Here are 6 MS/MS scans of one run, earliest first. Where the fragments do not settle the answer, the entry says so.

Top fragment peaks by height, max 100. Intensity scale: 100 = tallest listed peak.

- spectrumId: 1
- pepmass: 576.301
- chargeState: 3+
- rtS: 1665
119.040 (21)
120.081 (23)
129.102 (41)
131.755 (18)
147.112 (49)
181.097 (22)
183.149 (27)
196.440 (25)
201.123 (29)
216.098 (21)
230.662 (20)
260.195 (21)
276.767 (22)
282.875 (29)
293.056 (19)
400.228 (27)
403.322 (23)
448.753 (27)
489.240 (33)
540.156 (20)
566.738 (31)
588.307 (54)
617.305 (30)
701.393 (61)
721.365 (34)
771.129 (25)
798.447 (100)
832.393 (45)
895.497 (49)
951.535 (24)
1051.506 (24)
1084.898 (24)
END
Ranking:
- KGTVAC(+57.02)SQPPLVENAR [highly likely, 90%]
Mods: carbamidomethylation on C6
Explained intensity: 37%
Bond coverage: 6 of 15
Order not fixed by the main ion series: K1-C6, S7-Q8, E13-R16
Fragment ions:
* 489.240 = y4
* 588.307 = y5
* 701.393 = y6
* 798.447 = y7
* 895.497 = y8
* 617.305 = b6
* 832.393 = b8

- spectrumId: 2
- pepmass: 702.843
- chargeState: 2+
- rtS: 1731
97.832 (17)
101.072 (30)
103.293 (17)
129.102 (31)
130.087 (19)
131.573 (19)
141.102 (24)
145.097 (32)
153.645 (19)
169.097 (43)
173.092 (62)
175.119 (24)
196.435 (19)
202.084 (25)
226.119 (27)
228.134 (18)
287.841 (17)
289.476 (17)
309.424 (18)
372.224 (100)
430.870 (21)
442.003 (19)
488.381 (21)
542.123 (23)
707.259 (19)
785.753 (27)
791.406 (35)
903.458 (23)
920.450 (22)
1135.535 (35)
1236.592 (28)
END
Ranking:
- APTSQESQLNAMK [highly likely, 90%]
Mods: none
Explained intensity: 31%
Bond coverage: 4 of 12
From protein: Integrator complex subunit 12 (INTS12, A0A671X0L2)
Order not fixed by the main ion series: A1-P2, S4-Q5, S7-K13
Fragment ions:
* 791.406 = y7
* 920.450 = y8
* 1135.535 = y10
* 1236.592 = y11
* 169.097 = b2
* 129.102 = y1-H2O
* 130.087 = y1-NH3
* 141.102 = a2
* 101.072 = Imm-Q

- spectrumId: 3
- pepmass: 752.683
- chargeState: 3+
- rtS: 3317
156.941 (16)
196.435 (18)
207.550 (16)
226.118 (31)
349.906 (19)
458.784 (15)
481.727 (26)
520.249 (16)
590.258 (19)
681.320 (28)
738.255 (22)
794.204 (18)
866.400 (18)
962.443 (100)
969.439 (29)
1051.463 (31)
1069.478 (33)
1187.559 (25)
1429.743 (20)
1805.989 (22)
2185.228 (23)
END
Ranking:
- SDEVLHASETPQPEETVMEK [about even, 60%]
Fragment ions:
* 962.443 = y8
* 481.727 = y8²⁺
* 1187.559 = y10
* 681.320 = b6
* 1069.478 = b10
* 1051.463 = b10-H2O
* 226.118 = PQ internal

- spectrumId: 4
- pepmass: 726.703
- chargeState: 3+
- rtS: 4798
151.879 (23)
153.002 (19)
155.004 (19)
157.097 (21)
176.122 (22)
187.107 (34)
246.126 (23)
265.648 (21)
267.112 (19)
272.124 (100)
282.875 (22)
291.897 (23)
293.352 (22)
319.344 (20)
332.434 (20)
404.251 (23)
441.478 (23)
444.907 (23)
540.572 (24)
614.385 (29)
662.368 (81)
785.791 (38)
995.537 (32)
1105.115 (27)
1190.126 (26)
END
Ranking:
- GVDVC(+57.02)INNAGLAHNEPLLSGK [about even, 60%]
Fragment ions:
* 404.251 = y4
* 614.385 = y6
* 157.097 = b2
* 272.124 = b3
* 187.107 = y2-NH3

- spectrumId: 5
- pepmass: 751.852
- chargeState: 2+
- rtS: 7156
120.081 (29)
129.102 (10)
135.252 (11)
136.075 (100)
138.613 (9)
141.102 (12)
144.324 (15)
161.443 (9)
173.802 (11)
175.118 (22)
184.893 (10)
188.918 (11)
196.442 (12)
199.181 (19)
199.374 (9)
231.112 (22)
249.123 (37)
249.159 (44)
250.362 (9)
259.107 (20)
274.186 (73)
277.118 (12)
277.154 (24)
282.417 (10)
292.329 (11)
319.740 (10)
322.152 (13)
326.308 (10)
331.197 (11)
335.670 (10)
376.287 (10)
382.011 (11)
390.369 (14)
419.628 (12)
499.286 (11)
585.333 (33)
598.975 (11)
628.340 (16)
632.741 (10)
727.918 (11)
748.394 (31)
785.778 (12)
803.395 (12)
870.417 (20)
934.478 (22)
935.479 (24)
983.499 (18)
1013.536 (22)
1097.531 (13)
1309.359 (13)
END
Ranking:
- EFEYWYPVDVR [almost certain, 99%]
Mods: none
Explained intensity: 45%
Bond coverage: 7 of 10
From protein: Leucine--tRNA ligase, cytoplasmic (LARS1, A0A671UWT6)
Order not fixed by the main ion series: E1-F2, P7-D9
Fragment ions:
* 175.118 = y1
* 274.186 = y2
* 585.333 = y5
* 748.394 = y6
* 934.478 = y7
* 1097.531 = y8
* 277.118 = b2
* 259.107 = b2-H2O
* 249.123 = a2
* 120.081 = Imm-F
* 136.075 = Imm-Y
* 935.479 = y7 13C

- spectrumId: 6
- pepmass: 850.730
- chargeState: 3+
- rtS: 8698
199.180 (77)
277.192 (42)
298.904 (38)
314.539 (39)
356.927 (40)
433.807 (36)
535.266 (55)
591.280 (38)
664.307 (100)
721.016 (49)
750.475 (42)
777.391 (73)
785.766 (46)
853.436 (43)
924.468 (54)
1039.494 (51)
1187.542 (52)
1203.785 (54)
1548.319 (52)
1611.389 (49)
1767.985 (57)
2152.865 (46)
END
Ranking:
- LLDETEGGHDSPLFDFIESC(+57.02)LR [about even, 60%]
Fragment ions:
* 535.266 = y4
* 664.307 = y5
* 777.391 = y6
* 924.468 = y7
* 1039.494 = y8
* 199.180 = a2

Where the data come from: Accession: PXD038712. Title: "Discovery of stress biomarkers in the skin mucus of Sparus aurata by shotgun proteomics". This sample is of Sparus aurata origin. Experimental condition: material: skin mucus; treatment: hypoxia. The protease used was trypsin. Run on Q Exactive.